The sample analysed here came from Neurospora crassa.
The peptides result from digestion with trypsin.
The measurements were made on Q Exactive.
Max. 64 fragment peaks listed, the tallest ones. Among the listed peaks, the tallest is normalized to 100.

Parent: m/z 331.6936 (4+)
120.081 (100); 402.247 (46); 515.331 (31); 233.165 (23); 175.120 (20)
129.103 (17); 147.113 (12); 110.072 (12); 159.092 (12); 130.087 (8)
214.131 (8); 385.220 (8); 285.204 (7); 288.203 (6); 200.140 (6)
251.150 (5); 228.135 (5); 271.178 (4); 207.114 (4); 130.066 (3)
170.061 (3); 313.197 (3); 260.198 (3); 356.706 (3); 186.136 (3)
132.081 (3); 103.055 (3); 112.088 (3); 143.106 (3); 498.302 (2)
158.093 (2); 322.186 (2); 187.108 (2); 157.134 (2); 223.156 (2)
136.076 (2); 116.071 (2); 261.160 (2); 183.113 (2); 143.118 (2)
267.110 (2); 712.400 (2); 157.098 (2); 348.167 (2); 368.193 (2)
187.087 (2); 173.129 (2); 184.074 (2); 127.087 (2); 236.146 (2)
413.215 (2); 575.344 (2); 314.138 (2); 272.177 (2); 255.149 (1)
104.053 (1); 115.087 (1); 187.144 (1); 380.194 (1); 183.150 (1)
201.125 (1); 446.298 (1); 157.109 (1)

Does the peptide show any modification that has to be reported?
No, nothing to report.

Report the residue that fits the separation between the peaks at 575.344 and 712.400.
Gap: 137.056 | Match: histidine (H) | Residue mass: 137.059

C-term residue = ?
Residue: lysine (K).

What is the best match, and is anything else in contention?
RGVWLHEVSLK
Confidence: 99%

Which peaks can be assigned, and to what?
{"y_1": 147.113, "y_2": 260.198, "y_4": 446.298, "y_5": 575.344, "y_6": 712.400, "y_6++": 356.706, "b_2": 214.131, "b_3": 313.197, "y_1-H2O": 129.103, "y_1-NH3": 130.087, "a_2": 186.136, "a_3": 285.204, "Imm-H": 110.072, "Imm-R-NH3": 112.088, "Imm-W": 159.092}